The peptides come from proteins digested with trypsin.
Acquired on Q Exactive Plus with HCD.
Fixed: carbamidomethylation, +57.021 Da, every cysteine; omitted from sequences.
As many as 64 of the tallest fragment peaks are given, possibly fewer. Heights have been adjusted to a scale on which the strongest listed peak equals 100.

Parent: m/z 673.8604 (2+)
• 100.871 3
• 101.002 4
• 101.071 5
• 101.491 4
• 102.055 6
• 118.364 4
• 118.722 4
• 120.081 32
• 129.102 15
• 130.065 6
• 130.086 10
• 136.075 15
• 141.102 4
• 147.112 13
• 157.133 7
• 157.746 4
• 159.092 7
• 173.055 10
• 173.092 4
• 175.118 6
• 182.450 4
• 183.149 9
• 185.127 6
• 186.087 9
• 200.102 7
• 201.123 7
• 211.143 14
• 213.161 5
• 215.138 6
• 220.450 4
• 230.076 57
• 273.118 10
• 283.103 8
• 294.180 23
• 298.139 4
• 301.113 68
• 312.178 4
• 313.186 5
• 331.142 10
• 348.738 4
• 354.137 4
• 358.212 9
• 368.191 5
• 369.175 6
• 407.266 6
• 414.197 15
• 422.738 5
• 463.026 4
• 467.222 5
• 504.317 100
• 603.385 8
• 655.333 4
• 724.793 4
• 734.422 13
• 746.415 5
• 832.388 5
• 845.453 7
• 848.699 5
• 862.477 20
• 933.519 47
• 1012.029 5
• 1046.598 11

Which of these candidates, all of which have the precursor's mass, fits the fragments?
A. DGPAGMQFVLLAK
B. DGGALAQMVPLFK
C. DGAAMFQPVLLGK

B, which is DGGALAQMVPLFK.

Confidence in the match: 99%
Annotated peaks:
147.11 → y1
294.18 → y2
407.27 → y3
504.32 → y4
603.39 → y5
734.42 → y6
862.48 → y7
933.52 → y8
1046.60 → y9
173.06 → b2
230.08 → b3
301.11 → b4
414.20 → b5
129.10 → y1-H2O
130.09 → y1-NH3
845.45 → y7-NH3
283.10 → b4-H2O
467.22 → b6-H2O
273.12 → a4
157.13 → internal AL-CO
183.15 → internal PL-CO
185.13 → internal AL
186.09 → internal GGA
200.10 → internal AQ
211.14 → internal PL
313.19 → internal LAQ
331.14 → internal AQM
358.21 → internal PLF
101.07 → Imm-Q
120.08 → Imm-F